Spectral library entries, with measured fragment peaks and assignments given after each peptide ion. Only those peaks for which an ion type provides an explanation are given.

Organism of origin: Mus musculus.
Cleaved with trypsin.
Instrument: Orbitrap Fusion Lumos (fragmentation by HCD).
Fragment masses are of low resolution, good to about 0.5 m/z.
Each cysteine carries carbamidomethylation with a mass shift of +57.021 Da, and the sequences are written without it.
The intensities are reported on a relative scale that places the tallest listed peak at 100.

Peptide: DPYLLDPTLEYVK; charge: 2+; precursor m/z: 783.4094
* 136.12 -> 71 "imm(Y)"
* 147.14 -> 13 "y(1)"
* 185.07 -> 19 "a(2)"
* 213.05 -> 27 "b(2)"
* 358.13 -> 13 "b(3)-H2O"
* 376.11 -> 100 "b(3)"
* 377.08 -> 28 "b(3) isotope"
* 409.24 -> 15 "y(3)"
* 461.20 -> 16 "a(4)"
* 489.20 -> 58 "b(4)"
* 490.12 -> 17 "b(4) isotope"
* 538.23 -> 12 "y(4)"
* 602.26 -> 25 "b(5)"
* 603.22 -> 10 "b(5) isotope"
* 717.27 -> 20 "b(6)"
* 718.29 -> 12 "b(6) isotope"
* 849.42 -> 90 "y(7)"
* 850.37 -> 52 "y(7) isotope"
* 964.43 -> 78 "y(8)"
* 965.41 -> 50 "y(8) isotope"
* 1077.52 -> 100 "y(9)"
* 1078.49 -> 83 "y(9) isotope"
* 1190.55 -> 38 "y(10)"
* 1191.56 -> 32 "y(10) isotope"
* 1353.71 -> 15 "y(11)"
* 1354.61 -> 14 "y(11) isotope"
Confidence in the match: very strong